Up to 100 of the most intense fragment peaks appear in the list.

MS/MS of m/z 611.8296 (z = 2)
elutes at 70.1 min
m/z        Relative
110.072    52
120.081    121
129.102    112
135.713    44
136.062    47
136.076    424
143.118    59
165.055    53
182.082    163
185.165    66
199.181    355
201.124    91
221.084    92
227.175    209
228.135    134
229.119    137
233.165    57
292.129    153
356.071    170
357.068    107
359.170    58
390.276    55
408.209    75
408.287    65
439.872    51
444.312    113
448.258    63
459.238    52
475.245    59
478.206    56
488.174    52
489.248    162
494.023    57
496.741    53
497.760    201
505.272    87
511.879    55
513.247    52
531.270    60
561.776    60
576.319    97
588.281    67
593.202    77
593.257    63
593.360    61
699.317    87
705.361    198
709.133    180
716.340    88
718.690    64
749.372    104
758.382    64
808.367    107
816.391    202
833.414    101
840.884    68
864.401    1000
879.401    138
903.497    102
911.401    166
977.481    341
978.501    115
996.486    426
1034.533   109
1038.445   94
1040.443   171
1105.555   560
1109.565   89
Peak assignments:
| m/z | ion |
|---|---|
| 136.076 | imm(Y) |
| 199.181 | a2 |
| 227.175 | b2 |
| 408.209 | y8-H2O++ |
| 448.258 | y4 |
| 576.319 | y6 |
| 705.361 | y7 |
| 758.382 | b7-NH3 |
| 816.391 | y8-NH3 |
| 833.414 | y8 |
| 903.497 | b8 |
| 996.486 | y9 |
| 1034.533 | b9 |
| 1105.555 | b10 |
| 1109.565 | y10 |
Possible sequences:
- LLYQEGAKMAV	0.99
Formula: C55H91N13O16S
Precursor error: +1.6 ppm
Intensity explained: 34%
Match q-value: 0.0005
Precursor neutral mass: 1221.645 Da
Residues the ladder does not order: G6-A7

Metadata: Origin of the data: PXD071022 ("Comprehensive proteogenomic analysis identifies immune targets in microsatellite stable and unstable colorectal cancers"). This one is from Homo sapiens. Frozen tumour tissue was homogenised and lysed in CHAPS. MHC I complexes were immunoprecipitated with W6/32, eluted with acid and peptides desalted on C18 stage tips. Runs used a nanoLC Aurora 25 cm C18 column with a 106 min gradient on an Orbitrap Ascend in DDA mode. Recorded for this sample: material: primary tumor tissue (large intestine); clinical group: mucinous adenocarcinoma; extract: HLA class I peptides (W6/32 immunoprecipitation). No enzymatic digestion preceded the measurement of these peptides. Instrument: Orbitrap Ascend.